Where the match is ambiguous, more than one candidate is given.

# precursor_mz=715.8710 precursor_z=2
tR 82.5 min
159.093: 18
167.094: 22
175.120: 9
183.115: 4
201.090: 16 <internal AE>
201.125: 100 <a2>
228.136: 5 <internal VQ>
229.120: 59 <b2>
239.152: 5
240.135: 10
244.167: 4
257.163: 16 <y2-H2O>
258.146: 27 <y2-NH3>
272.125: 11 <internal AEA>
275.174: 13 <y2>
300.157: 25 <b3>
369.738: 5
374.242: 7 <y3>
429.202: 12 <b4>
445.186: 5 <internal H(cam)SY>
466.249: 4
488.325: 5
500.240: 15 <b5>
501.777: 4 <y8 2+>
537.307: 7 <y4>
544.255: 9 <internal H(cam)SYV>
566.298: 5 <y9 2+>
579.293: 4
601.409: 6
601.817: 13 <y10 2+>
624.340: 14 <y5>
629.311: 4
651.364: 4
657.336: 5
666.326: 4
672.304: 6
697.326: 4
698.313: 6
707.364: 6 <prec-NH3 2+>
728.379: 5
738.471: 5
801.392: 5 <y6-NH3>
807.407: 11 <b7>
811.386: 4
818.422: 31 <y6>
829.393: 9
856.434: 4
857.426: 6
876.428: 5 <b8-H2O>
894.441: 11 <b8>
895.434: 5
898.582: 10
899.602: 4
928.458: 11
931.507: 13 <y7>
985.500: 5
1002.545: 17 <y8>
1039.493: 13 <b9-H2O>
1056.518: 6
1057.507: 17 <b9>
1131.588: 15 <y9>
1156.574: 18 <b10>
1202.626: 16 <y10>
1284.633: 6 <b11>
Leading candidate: DLAEAIH(cam)SYVQK (probable, 90%)
Backbone bonds with an ion: 10 of 11; Observed mass: 1429.727 Da; Stretches of unproven order: D1-L2

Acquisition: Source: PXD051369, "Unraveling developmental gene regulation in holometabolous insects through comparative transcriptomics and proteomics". Sample: Bombyx mori. Experimental condition: material: whole animal; time: egg, freshly laid (white); stage: egg. The digest was prepared with trypsin. Data were collected with HCD fragmentation on Orbitrap Exploris 480.